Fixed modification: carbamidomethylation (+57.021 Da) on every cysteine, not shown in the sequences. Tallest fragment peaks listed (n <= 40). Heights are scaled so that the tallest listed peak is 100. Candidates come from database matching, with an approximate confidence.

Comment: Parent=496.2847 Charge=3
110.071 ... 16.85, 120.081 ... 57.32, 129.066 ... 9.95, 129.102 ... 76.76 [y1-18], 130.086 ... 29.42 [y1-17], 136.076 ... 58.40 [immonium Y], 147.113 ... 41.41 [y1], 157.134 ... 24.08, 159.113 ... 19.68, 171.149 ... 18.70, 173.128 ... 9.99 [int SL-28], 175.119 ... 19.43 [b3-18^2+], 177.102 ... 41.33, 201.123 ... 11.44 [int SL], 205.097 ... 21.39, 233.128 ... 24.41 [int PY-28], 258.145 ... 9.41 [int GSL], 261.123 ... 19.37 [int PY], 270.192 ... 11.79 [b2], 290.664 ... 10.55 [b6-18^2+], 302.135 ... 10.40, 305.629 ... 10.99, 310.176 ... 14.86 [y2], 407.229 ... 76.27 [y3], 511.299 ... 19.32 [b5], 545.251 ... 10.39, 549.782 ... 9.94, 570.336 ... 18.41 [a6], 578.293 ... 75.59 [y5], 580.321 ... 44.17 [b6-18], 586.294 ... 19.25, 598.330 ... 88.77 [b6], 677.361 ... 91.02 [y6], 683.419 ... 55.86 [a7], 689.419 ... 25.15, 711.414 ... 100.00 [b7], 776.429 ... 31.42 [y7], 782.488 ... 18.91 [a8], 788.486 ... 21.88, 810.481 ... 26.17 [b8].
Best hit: RIPSGSLVVGNPYK, 0.99
Formula: C67H111N19O19; Precursor mass error: +1.3 ppm; Intensity explained: 76%; Bond coverage: 9 of 13; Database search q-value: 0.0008; From protein: Putative carbonic anhydrase (paaY, B5Y950); Protein positions: 125-138; Precursor neutral mass: 1485.832 Da; Order taken from the database: R1-I2, P3-G5, G10-N11

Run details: The digesting enzyme was trypsin. Peptides were fragmented with HCD and the spectra were recorded on Q Exactive.